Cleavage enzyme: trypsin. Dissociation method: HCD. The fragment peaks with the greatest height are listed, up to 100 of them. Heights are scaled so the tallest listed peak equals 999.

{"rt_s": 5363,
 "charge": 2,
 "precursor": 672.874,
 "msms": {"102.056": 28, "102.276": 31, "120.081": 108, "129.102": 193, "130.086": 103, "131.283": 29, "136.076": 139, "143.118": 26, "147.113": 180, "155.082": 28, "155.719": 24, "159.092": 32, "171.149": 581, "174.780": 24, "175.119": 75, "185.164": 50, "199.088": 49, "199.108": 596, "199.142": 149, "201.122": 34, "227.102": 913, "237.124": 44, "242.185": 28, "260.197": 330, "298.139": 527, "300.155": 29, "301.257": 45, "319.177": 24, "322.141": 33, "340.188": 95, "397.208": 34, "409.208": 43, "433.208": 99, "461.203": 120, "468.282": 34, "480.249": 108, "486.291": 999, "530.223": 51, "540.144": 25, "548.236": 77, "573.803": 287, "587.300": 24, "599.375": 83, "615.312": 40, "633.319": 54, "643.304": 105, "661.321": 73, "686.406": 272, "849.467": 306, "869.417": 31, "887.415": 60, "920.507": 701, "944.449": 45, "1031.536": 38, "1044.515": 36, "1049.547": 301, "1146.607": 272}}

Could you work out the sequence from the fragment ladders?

The precursor appears at m/z 672.874 with charge 2+; its neutral mass is 1343.733 Da.

Starting from water plus a proton (19.018), the y series reads from the C-terminus:
y1 147.113: +128.095 = K
y2 260.197: +113.084 = L/I
y4 486.291: +226.094 = maybe E + P; order not shown
y5 599.375: +113.084 = L/I
y6 686.406: +87.031 = S
y7 849.467: +163.061 = Y
y8 920.507: +71.040 = A
y9 1049.547: +129.040 = E
y10 1146.607: +97.060 = P
The last y ion falls 198.13 short of MH+, which corresponds to a mass that would fit V + V

These steps get as far as [198.13 Da]PEAYSL[226.094 Da]LK, leaving the gaps open. L stands for leucine or isoleucine, which have the same mass.

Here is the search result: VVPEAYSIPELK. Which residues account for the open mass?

198.13 Da is VV, whose residues add up to 198.137.
226.094 Da is PE, whose residues add up to 226.095.
Total: 1343.734 Da calculated, 1343.733 Da from the precursor.

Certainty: confident, 99%
Peak annotations:
- imm E, 102.056
- y(1)-H2O+, 129.102
- y(1)-NH3+, 130.086
- imm Y, 136.076
- y(1)+, 147.113
- a(2)+, 171.149
- internal PE-CO, 199.108
- b(2)+, 199.142
- internal SI, 201.122
- internal PE, 227.102
- y(2)-H2O+, 242.185
- y(2)+, 260.197
- internal PEA, 298.139
- internal AYS, 322.141
- internal IPE, 340.188
- internal VPEA, 397.208
- internal PEAY, 461.203
- y(4)-H2O+, 468.282
- y(4)+, 486.291
- internal PEAYS, 548.236
- y(10)++, 573.803
- y(5)+, 599.375
- internal PEAYSI, 661.321
- y(6)+, 686.406
- y(7)+, 849.467
- y(8)+, 920.507
- y(9)-H2O+, 1031.536
- y(9)+, 1049.547
- y(10)+, 1146.607